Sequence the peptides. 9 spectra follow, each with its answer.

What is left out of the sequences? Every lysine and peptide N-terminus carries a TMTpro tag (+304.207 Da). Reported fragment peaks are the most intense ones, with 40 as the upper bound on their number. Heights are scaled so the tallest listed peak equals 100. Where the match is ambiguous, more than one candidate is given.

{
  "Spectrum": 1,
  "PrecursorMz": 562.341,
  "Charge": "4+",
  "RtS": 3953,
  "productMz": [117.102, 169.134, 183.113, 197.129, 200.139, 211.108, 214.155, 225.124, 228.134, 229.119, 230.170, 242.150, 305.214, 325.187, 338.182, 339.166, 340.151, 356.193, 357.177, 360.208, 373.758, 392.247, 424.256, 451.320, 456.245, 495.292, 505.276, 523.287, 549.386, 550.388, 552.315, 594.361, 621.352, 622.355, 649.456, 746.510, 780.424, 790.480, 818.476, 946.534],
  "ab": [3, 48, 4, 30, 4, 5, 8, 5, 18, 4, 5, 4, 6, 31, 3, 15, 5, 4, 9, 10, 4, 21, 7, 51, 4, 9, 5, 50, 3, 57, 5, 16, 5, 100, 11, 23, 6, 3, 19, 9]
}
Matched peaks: [(451.320, "y1"), (550.388, "y2"), (649.456, "y3"), (746.510, "y4"), (373.758, "y4++"), (392.247, "b1"), (523.287, "b2"), (622.355, "b3"), (818.476, "b5"), (946.534, "b6"), (505.276, "b2-H2O"), (495.292, "a2"), (594.361, "a3"), (790.480, "a5"), (169.134, "int(VP-CO)"), (197.129, "int(VP)"), (200.139, "int(VQ-CO)"), (214.155, "int(QL-CO)"), (228.134, "int(VQ)"), (229.119, "int(LD)"), (242.150, "int(QL)"), (325.187, "int(PVQ)"), (356.193, "int(QVQ)"), (357.177, "int(QLD)"), (424.256, "int(VPVQ)"), (456.245, "int(VQLD)"), (552.315, "int(PVQVQ)"), (305.214, "tag ion")]
Rank 1: SMVPVQVQLDVPVVK [secure]
Molecular formula: C90[13C]14H178N20[15N]4O27S | Calculated mass: 2245.3365 Da | Precursor neutral mass: 2245.335 Da

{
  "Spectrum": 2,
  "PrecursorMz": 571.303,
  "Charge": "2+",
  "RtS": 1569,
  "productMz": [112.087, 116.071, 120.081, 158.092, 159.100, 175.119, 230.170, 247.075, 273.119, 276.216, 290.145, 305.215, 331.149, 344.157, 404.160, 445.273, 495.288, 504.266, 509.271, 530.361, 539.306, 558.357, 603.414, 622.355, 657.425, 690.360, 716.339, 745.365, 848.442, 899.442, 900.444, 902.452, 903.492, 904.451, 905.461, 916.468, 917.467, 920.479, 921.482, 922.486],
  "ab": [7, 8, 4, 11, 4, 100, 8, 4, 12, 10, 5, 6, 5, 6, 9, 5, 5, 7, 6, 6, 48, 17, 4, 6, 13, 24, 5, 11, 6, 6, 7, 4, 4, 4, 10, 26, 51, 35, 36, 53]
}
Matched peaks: [(175.119, "y1"), (290.145, "y2"), (690.360, "y6"), (509.271, "b2"), (622.355, "b3"), (158.092, "y1-NH3"), (273.119, "y2-NH3"), (404.160, "y3-NH3"), (445.273, "b2-CH4SO"), (558.357, "b3-CH4SO"), (657.425, "b4-CH4SO"), (903.492, "b6-CH4SO"), (539.306, "precursor-CH4SO++"), (112.087, "immonium R-NH3"), (305.215, "tag ion")]
Rank 1: M(ox)GLVMDR [secure]
Molecular formula: C41[13C]7H85N11[15N]2O14S2 | Calculated mass: 1140.5956 Da | Precursor neutral mass: 1140.591 Da

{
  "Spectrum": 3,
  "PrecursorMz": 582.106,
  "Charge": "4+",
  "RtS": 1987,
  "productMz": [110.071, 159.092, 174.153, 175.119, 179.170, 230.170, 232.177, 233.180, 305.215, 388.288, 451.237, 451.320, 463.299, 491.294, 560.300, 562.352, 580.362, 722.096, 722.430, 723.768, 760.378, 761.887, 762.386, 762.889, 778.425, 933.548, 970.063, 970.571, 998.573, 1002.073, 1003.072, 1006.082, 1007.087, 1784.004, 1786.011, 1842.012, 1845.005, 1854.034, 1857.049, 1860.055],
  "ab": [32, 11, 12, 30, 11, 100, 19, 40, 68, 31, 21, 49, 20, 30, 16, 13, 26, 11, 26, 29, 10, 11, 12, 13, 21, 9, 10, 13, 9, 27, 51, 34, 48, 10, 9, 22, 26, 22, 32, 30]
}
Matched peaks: [(451.320, "y1"), (580.362, "y2"), (491.294, "b1"), (562.352, "y2-H2O"), (463.299, "a1"), (159.092, "immonium W"), (305.215, "tag ion")]
Rank 1: WKTMSAKEK [probable]
Molecular formula: C81[13C]28H181N17[15N]8O26S | Calculated mass: 2324.4032 Da | Precursor neutral mass: 2324.395 Da

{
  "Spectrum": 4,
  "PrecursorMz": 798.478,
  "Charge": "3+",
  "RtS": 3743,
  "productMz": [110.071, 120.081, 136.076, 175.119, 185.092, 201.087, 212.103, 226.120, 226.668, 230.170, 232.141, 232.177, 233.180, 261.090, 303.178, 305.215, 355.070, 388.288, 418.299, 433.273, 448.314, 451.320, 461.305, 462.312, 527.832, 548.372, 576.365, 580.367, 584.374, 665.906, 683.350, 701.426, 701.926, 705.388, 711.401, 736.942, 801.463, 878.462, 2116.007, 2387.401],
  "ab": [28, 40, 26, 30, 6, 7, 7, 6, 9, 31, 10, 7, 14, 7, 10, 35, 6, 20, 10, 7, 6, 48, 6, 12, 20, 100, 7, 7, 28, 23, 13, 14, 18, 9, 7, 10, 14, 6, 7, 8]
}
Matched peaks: [(451.320, "y1"), (548.372, "y2"), (462.312, "b3++"), (527.832, "b4++"), (584.374, "b5++"), (665.906, "b6++"), (701.426, "b7++"), (736.942, "b8++"), (801.463, "b9++"), (201.087, "int(AE)"), (261.090, "int(EM)"), (136.076, "immonium Y"), (305.215, "tag ion"), (701.926, "b7++ isotope")]
Rank 1: KSVMLYAAEMIPK [secure]
Molecular formula: C91[13C]21H188N18[15N]6O27S2 | Calculated mass: 2392.4044 Da | Precursor neutral mass: 2392.412 Da

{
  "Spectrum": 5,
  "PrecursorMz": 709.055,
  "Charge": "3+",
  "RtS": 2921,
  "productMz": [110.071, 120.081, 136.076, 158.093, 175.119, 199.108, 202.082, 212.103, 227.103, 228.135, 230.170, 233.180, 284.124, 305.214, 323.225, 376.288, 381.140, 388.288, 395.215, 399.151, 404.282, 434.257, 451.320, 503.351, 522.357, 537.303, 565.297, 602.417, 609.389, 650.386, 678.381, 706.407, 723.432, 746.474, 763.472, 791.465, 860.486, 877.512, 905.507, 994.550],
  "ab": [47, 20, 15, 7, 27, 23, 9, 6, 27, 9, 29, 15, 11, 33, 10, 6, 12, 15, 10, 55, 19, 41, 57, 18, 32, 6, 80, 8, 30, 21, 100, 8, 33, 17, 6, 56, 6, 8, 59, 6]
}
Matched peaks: [(451.320, "y1"), (522.357, "y2"), (609.389, "y3"), (723.432, "y4"), (994.550, "y7"), (434.257, "b1"), (565.297, "b2"), (678.381, "b3"), (791.465, "b4"), (905.507, "b5"), (706.407, "y4-NH3"), (537.303, "a2"), (650.386, "a3"), (763.472, "a4"), (877.512, "a5"), (199.108, "int(PE-CO)"), (202.082, "int(NS)"), (212.103, "int(NP)"), (227.103, "int(PE)"), (228.135, "int(LN)"), (284.124, "int(PEG)"), (399.151, "int(PEGD)"), (305.214, "tag ion")]
Rank 1: EMILNPEGDVNSAK [secure]
Molecular formula: C79[13C]14H155N19[15N]4O30S | Calculated mass: 2124.1382 Da | Precursor neutral mass: 2124.143 Da

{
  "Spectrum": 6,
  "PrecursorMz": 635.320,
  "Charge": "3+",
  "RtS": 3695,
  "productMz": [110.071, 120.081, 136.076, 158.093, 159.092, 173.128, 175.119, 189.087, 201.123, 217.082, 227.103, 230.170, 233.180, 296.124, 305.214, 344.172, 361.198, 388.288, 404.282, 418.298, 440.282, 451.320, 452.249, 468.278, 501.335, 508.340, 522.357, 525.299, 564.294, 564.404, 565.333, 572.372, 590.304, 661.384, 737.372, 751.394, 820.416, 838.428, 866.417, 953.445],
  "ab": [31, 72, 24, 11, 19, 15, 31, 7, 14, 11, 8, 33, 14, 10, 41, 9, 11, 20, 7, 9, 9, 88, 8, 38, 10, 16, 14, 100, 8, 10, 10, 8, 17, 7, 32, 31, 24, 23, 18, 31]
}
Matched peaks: [(175.119, "y1"), (361.198, "y2"), (590.304, "y4"), (737.372, "y5"), (866.417, "y6"), (953.445, "y7"), (468.278, "b1"), (525.299, "b2"), (751.394, "b4"), (838.428, "b5"), (158.093, "y1-NH3"), (344.172, "y2-NH3"), (820.416, "b5-H2O"), (440.282, "a1"), (173.128, "int(SL-CO)"), (189.087, "int(ES-CO)"), (201.123, "int(SL)"), (217.082, "int(ES)"), (227.103, "int(PE)"), (120.081, "immonium F"), (136.076, "immonium Y"), (159.092, "immonium W"), (305.214, "tag ion")]
Rank 1: YGPESLSEFTQWR [secure]
Molecular formula: C81[13C]7H127N19[15N]2O26 | Calculated mass: 1902.9437 Da | Precursor neutral mass: 1902.938 Da

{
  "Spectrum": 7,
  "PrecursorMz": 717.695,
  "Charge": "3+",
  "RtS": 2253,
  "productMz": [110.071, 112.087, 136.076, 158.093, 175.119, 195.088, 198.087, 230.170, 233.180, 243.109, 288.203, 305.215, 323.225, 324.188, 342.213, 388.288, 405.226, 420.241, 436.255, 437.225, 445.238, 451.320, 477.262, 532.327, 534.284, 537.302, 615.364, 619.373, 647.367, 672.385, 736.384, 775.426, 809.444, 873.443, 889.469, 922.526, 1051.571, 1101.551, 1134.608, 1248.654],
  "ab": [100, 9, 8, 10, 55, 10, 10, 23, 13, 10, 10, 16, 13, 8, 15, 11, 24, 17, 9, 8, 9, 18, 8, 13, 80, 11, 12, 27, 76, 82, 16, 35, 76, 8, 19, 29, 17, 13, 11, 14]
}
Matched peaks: [(175.119, "y1"), (288.203, "y2"), (532.327, "y4"), (736.384, "y6"), (873.443, "y7"), (437.225, "y7++"), (420.241, "b1"), (477.262, "b2"), (534.284, "b3"), (647.367, "b4"), (775.426, "b5"), (889.469, "b6"), (158.093, "y1-NH3"), (615.364, "y5-CH4SO"), (672.385, "y6-CH4SO"), (809.444, "y7-CH4SO"), (405.226, "y7-CH4SO++"), (922.526, "y8-CH4SO"), (1051.571, "y9-CH4SO"), (1101.551, "b8-CH4SO"), (619.373, "a4"), (195.088, "int(HG)"), (243.109, "int(QN)"), (110.071, "immonium H"), (112.087, "immonium R-NH3"), (305.215, "tag ion")]
Rank 1: DGGLQNM(ox)ELHGM(ox)IMLR [secure]
Molecular formula: C83[13C]7H152N24[15N]2O28S3 | Calculated mass: 2150.0607 Da | Precursor neutral mass: 2150.063 Da

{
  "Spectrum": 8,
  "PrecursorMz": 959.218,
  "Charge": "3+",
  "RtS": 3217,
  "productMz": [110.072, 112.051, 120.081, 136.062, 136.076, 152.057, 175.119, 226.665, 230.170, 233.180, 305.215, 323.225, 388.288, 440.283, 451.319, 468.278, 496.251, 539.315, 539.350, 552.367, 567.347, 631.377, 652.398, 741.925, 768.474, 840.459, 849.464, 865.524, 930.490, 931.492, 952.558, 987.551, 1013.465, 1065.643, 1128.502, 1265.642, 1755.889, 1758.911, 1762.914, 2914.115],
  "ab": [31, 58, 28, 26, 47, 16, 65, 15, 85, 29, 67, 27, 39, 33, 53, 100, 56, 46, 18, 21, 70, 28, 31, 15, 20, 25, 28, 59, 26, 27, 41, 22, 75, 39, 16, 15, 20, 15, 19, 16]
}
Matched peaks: [(175.119, "y1"), (768.474, "y7"), (865.524, "y8"), (952.558, "y9"), (1065.643, "y10"), (741.925, "b8++"), (849.464, "b10++"), (840.459, "b10-H2O++"), (305.215, "tag ion")]
Rank 1: KALEESESSQLISPPLAQAIR [probable]
Molecular formula: C114[13C]14H217N29[15N]4O40 | Calculated mass: 2874.6312 Da | Precursor neutral mass: 2874.632 Da

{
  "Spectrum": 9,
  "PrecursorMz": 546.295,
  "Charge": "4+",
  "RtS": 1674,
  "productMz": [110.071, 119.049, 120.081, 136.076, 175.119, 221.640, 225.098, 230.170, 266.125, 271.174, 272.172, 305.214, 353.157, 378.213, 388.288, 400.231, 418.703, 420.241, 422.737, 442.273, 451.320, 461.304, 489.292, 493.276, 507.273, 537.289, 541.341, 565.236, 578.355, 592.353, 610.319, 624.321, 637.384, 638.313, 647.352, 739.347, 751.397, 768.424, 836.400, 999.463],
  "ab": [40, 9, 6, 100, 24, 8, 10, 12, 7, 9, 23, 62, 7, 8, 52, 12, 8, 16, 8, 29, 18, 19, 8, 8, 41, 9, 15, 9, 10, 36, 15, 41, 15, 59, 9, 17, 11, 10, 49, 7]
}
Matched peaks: [(175.119, "y1"), (272.172, "y2"), (400.231, "y3"), (537.289, "y4"), (624.321, "y5"), (739.347, "y6"), (836.400, "y7"), (418.703, "y7++"), (999.463, "y8"), (420.241, "b1"), (507.273, "b2"), (638.313, "b3"), (751.397, "b4"), (592.353, "b5++"), (610.319, "a3"), (225.098, "int(SH)"), (266.125, "int(HQ)"), (353.157, "int(SHQ)"), (565.236, "int(PDSHQ)"), (110.071, "immonium H"), (136.076, "immonium Y"), (305.214, "tag ion")]
Rank 1: DSMLKYPDSHQPR [secure]
Molecular formula: C83[13C]14H154N22[15N]4O28S | Calculated mass: 2181.1498 Da | Precursor neutral mass: 2181.151 Da

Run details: Sample species: Homo sapiens. Sample conditions: strain: LNCaP; material: nuclear lysate. Protease used: trypsin. The peptide ions were fragmented by HCD; the mass spectrometer was Orbitrap Exploris 480.